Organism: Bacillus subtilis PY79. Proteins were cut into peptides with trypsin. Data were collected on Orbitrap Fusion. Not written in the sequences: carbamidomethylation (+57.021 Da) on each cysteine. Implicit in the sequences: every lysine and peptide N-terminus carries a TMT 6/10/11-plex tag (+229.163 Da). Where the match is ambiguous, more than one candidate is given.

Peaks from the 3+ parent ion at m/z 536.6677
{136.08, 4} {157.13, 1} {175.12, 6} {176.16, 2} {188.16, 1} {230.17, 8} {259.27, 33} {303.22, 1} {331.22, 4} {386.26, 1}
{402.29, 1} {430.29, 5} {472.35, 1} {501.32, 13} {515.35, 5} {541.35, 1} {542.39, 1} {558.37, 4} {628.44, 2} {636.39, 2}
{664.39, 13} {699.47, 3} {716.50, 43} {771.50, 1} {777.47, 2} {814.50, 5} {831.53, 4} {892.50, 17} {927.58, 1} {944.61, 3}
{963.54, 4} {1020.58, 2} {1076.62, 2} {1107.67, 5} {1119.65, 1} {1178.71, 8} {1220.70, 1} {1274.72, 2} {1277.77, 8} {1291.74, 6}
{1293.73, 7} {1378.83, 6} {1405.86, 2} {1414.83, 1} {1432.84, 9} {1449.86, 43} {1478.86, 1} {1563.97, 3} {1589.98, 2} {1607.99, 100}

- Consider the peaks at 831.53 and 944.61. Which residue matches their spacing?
  Subtraction gives 113.08, which matches the residue mass of leucine or isoleucine (L/I) (113.08).

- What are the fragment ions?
  - 136.08: imm(Y)
- 175.12: y1
- 230.17: cleaved tag
- 303.22: a1
- 331.22: b1
- 402.29: a2
- 430.29: b2
- 501.32: b3
- 515.35: y2-NH3
- 542.39: internal AIK
- 628.44: y3-NH3
- 636.39: a4
- 664.39: b4
- 699.47: y4-NH3
- 716.50: y4
- 777.47: b5
- 814.50: y5-NH3
- 831.53: y5
- 892.50: b6
- 927.58: y6-NH3
- 944.61: y6
- 963.54: b7
- 1076.62: b8
- 1107.67: y7
- 1178.71: y8
- 1607.99: prec

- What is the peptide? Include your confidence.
  TVAYIDAIKR, probability 0.99

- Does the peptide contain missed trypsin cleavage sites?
  Count: 1. Location: after K9.